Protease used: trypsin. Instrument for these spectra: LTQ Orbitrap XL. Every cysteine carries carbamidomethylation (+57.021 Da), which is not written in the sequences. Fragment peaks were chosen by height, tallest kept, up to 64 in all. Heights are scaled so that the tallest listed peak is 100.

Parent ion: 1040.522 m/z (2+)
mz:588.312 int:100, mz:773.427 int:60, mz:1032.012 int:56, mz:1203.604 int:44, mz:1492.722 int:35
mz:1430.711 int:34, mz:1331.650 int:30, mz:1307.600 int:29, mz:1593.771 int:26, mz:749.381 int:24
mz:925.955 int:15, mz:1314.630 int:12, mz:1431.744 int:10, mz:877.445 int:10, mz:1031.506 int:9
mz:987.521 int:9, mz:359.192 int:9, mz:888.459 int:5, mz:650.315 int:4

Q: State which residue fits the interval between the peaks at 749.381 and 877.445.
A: The gap comes to 128.064. The residue that fits is glutamine (Q), residue mass 128.059.

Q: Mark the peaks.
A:
359.192 → b(3)
588.312 → y(5)
650.315 → b(5)
749.381 → b(6)
773.427 → y(7)
877.445 → b(7)
888.459 → y(8)
925.955 → y(16)++
987.521 → y(9)
1031.506 → parent-H2O++
1032.012 → parent-NH3++
1203.604 → y(11)
1307.600 → b(11)
1314.630 → y(12)-NH3
1331.650 → y(12)
1430.711 → y(13)
1492.722 → b(13)
1593.771 → y(14)

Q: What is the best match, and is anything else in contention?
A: TKEQYVQSEVDGKPTGWK
Confidence: 0.99

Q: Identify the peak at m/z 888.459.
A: The signal at m/z 888.459 corresponds to y(8), namely the last 8 residues (DGKPTGWK), charge 1+.